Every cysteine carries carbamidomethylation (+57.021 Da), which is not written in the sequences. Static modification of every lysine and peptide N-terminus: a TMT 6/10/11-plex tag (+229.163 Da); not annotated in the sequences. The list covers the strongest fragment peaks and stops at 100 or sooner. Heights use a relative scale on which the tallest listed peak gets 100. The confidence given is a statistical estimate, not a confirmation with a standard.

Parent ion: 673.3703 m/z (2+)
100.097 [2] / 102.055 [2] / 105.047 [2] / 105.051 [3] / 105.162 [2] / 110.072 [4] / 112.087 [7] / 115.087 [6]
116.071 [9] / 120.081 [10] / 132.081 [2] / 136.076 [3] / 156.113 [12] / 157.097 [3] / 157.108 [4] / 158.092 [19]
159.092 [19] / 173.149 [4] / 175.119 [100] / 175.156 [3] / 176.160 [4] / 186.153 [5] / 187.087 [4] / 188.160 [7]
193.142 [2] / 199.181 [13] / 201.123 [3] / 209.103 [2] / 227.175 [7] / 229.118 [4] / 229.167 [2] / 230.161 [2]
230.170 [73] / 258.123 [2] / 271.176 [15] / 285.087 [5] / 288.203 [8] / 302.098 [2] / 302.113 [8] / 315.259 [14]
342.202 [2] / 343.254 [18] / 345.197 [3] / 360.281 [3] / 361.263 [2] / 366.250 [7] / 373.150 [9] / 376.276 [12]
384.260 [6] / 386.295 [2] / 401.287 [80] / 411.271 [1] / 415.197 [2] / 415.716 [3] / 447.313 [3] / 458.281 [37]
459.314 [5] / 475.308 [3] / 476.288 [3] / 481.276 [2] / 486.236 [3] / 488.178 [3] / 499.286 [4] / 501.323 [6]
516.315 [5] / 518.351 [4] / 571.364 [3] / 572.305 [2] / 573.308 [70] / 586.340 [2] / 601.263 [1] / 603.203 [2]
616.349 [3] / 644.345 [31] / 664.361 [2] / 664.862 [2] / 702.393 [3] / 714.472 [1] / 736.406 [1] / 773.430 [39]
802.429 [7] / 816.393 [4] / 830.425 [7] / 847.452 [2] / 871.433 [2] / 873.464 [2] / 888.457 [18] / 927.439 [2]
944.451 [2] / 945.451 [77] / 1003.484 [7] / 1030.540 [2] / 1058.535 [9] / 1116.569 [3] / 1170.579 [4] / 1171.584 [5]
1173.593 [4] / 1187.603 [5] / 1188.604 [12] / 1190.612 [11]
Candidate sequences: {"LDDAWDLLR": "firm"}
PTMs: only the fixed ones | Elemental formula: C58[13C]4H97N14[15N]O18 | Monoisotopic mass: 1344.7241 Da | Precursor mass error: +1.5 ppm | Intensity explained: 77% | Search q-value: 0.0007 | Protein match: Laminin subunit alpha-2 (Lama2, Q60675) | Species: Mus musculus
Peak annotations: y1 (175.119); y2 (288.203); y3 (401.287); y4 (516.315); y5 (702.393); y6 (773.430); y7 (888.457); y8 (1003.484); b1 (343.254); b2 (458.281); b3 (573.308); b4 (644.345); b5 (830.425); b6 (945.451); b7 (1058.535); y1-H2O (157.108); y1-NH3 (158.092); y2-NH3 (271.176); y3-NH3 (384.260); y4-NH3 (499.286); y7-NH3 (871.433); b6-H2O (927.439); a1 (315.259); a4 (616.349); a5 (802.429); a7 (1030.540); precursor-H2O²⁺ (664.361); precursor-NH3²⁺ (664.862); internal LL-CO (199.181); internal DL-CO (201.123); internal LL (227.175); internal DL (229.118); internal AW (258.123); internal DDA (302.098); internal WD (302.113); internal DLL (342.202); internal DAW (373.150); internal WDL (415.197); internal AWDL (486.236); internal DDAW (488.178); imm. R-NH3 (112.087); imm. W (159.092); whole tag (230.170)

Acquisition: Sample from Mus musculus. The proteins were cleaved with trypsin. Mass spectrometer Q Exactive, fragmentation HCD.